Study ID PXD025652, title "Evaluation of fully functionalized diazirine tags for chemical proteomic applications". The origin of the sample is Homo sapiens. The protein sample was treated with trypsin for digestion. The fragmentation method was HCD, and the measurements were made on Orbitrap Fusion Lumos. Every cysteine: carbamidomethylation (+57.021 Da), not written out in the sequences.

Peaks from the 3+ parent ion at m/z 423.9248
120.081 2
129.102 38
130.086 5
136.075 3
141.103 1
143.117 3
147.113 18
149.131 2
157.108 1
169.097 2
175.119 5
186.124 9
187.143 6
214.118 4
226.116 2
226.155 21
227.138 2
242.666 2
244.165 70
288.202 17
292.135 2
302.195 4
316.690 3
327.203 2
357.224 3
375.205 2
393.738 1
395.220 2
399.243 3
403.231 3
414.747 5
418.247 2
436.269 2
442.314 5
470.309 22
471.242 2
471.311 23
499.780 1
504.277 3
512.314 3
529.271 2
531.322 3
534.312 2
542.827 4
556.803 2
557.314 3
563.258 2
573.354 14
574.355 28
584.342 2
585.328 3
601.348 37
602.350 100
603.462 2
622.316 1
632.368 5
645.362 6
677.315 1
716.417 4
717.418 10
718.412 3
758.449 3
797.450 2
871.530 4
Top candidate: GKNVLINKDIR (confidence 0.90)
Mods: none
Molecular formula: C55H100N18O16
Monoisotopic mass: 1268.7565 Da
Bonds covered: 8 of 10
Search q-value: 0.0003
Observed mass: 1268.753 Da
Marked peaks: 288.202 (y2), 186.124 (b2), 645.362 (y5), 175.119 (y1), 871.530 (y7), 542.827 (y9++), 758.449 (y6), 403.231 (y3), 512.314 (b5), 531.322 (y4), 169.097 (b2-NH3), 436.269 (y7++), 418.247 (precursor-NH3+++), 534.312 (y9-NH3++), 157.108 (y1-H2O)